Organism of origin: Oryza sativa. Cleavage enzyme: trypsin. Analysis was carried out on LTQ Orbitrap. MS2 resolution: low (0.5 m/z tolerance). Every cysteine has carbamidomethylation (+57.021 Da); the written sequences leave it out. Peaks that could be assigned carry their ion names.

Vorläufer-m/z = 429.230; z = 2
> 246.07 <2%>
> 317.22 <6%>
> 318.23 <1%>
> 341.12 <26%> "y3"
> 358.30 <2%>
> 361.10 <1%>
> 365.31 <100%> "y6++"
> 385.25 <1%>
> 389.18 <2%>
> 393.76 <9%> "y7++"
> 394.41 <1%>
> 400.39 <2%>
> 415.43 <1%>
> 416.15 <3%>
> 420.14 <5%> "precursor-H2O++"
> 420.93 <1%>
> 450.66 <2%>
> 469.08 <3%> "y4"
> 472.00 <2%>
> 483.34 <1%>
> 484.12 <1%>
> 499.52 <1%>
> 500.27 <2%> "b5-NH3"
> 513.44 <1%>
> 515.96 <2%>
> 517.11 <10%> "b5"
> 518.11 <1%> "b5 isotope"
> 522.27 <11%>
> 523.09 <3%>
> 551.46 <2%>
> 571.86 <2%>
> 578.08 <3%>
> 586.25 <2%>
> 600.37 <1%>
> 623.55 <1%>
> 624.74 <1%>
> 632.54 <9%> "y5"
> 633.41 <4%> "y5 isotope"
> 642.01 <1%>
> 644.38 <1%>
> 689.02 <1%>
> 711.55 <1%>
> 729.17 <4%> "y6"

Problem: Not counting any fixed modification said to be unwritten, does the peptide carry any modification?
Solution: Negative.

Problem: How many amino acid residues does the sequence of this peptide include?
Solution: Number of residues: 8.

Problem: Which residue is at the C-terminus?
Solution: K, lysine.

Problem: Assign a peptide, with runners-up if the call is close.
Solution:
1. AGPYQPPK (prob. 99%)

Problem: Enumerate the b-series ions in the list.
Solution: b5.

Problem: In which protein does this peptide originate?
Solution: Os03g0278300 protein (LOC_Os03g17010, Q10N90), residues 64 to 71 (not unique: other genes encoding it, 1).

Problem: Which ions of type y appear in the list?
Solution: y3, y4, y5, y6 and y7.

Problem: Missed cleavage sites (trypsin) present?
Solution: The peptide contains none.